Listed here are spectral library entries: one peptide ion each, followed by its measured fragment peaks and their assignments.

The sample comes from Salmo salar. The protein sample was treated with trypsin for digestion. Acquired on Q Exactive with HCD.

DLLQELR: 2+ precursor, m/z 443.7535
[103.276]=2
[120.080]=2
[129.102]=3
[130.065]=2
[131.118]=3
[136.122]=1
[141.102]=3
[144.750]=2
[150.273]=2
[156.102]=4
[158.093]=4 <y1-17>
[175.119]=17 <y1>
[183.113]=10
[199.181]=2
[201.123]=100 <a2>
[201.143]=3
[225.124]=4
[229.118]=35 <b2>
[234.145]=3
[242.150]=8 <int. LQ>
[264.149]=2 <y4-18(2+)>
[271.175]=3 <y2-17>
[273.155]=2 <y4(2+)>
[288.203]=22 <y2>
[296.196]=2
[321.181]=2 <y5-17(2+)>
[329.699]=4 <y5(2+)>
[331.722]=2
[371.189]=3
[395.890]=2
[417.246]=17 <y3>
[487.388]=2
[493.673]=2
[510.268]=2
[527.293]=5 <y4-18>
[528.280]=7 <y4-17>
[545.305]=40 <y4>
[658.388]=48 <y5>
[781.448]=3
Confidence: 99%

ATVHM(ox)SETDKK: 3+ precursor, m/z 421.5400
[100.076]=14
[102.055]=4 <immonium E>
[110.060]=6
[110.072]=21 <immonium H>
[111.441]=3
[127.087]=5
[129.102]=34 <y1-18>
[129.594]=6 <y2-17(2+)>
[130.087]=8 <y1-17>
[139.578]=3
[144.120]=3
[145.097]=17 <a2>
[147.113]=17 <y1>
[148.546]=5
[149.024]=13
[156.139]=3
[163.045]=5
[166.061]=6
[167.033]=3
[173.092]=13 <b2>
[173.129]=8
[175.119]=7
[181.055]=14
[201.124]=3
[203.009]=5
[203.558]=4
[220.110]=3
[233.629]=3
[237.135]=11
[241.104]=15
[245.799]=4
[249.025]=4
[257.031]=25
[259.009]=7
[267.035]=7
[275.042]=100
[275.209]=19 <y2>
[285.102]=4
[293.052]=9
[301.076]=5
[301.142]=6
[303.037]=5
[305.086]=7
[317.063]=13
[323.098]=7
[361.114]=15
[361.149]=5
[403.201]=4
[404.199]=4
[455.227]=4
[464.231]=10 <y8-64(2+)>
[487.220]=3 <y8-18(2+)>
[491.287]=6 <y4>
[496.227]=17 <y8(2+)>
[513.764]=4
[546.268]=5
[596.279]=4
[608.449]=3
[707.357]=6 <y6>
[717.243]=5
[790.396]=7 <y7-64>
[854.396]=6 <y7>
[1072.119]=4
[1102.976]=4
Confidence: 99%

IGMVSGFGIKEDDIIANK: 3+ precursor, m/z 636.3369
[104.053]=97 <immonium M>
[113.071]=10
[120.081]=28 <immonium F>
[129.102]=100 <y1-18>
[130.086]=16 <y1-17>
[136.076]=11
[143.118]=20 <a2>
[147.113]=42 <y1>
[158.100]=10
[161.074]=13 <int. GM-28>
[165.212]=4
[171.113]=44 <b2>
[187.107]=10 <int. VS>
[189.069]=18 <int. GM>
[201.123]=6
[203.121]=22 <int. MV-28>
[205.865]=6
[209.092]=6
[226.118]=29
[228.208]=5
[231.115]=7 <int. MV>
[243.410]=5
[244.129]=22 <y2-17>
[246.864]=5
[257.131]=19
[260.198]=5
[261.156]=59 <y2>
[288.138]=7 <int. GMV>
[292.131]=8 <int. SGF>
[297.155]=11
[302.153]=23 <b3>
[315.166]=13 <y3-17>
[332.193]=55 <y3>
[349.149]=11 <int. SGFG>
[365.220]=5
[373.227]=12
[375.166]=8 <int. GMVS>
[404.194]=5
[428.247]=7 <y4-17>
[445.277]=15 <y4>
[467.327]=5
[523.279]=9 <y9(2+)>
[558.362]=8 <y5>
[591.185]=5
[601.283]=10
[608.337]=12 <y11(2+)>
[673.385]=7 <y6>
[681.866]=11 <y12(2+)>
[710.375]=19 <y13(2+)>
[714.368]=9
[753.894]=47 <y14(2+)>
[803.425]=24 <y15(2+)>
[807.429]=8
[868.943]=9 <y16(2+)>
[869.445]=23
[897.081]=6
[897.460]=31 <y17(2+)>
[897.960]=41 <y17(2+) 13C>
[917.456]=14 <y8>
[1045.539]=16 <y9>
[1062.495]=10
[1215.635]=14
[1236.547]=7
[1257.522]=6
Confidence: 99%

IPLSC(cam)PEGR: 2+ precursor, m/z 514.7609
[128.122]=2
[129.102]=4
[131.538]=3
[164.800]=3
[173.796]=3
[175.117]=5 <y1>
[183.148]=94 <a2>
[183.165]=3
[196.380]=3
[211.143]=57 <b2>
[221.730]=3
[227.102]=3 <int. PE>
[232.139]=25 <y2>
[248.069]=4 <int. SC(cam)>
[298.175]=11 <int. PLS>
[306.219]=3 <b3-18>
[381.204]=3
[391.098]=3
[405.736]=3
[425.112]=3
[441.206]=7 <y4-17>
[449.213]=12 <y8-18(2+)>
[458.222]=89 <y8(2+)>
[459.232]=6
[618.264]=19 <y5>
[705.294]=100 <y6>
[818.379]=56 <y7>
[915.432]=21 <y8>
[963.823]=3
Confidence: 99%